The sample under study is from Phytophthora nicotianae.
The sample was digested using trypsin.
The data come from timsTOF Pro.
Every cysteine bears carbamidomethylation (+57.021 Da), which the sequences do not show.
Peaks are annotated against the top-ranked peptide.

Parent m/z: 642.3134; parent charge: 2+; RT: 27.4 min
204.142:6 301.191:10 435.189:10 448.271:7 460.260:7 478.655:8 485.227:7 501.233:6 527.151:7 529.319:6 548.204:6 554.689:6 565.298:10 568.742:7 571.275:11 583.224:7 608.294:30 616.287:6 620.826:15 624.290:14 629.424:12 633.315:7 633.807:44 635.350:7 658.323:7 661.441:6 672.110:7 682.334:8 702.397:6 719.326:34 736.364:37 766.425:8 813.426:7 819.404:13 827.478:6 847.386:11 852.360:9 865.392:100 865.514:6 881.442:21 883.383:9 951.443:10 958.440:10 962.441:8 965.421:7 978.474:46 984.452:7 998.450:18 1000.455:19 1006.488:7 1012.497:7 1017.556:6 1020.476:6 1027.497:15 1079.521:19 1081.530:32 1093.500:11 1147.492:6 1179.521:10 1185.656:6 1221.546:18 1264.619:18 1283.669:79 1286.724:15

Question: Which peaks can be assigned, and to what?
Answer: y3 +PGK at 301.191, y5 +CF at 608.294, y7 +EQ at 865.392, y8 +I at 978.474, y9 +T at 1079.521, y6-17 at 719.326, y7-18 at 847.386, b6-18 at 658.323, b8-18 at 965.421, precursor-18(2+) at 633.315, precursor-17(2+) at 633.807

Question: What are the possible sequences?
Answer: GFTIEQCFPGK, probability 99%

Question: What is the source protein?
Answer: At2g23090-like zinc-binding domain-containing protein (AM587_10012136, W2NRD1), residues 73 to 83.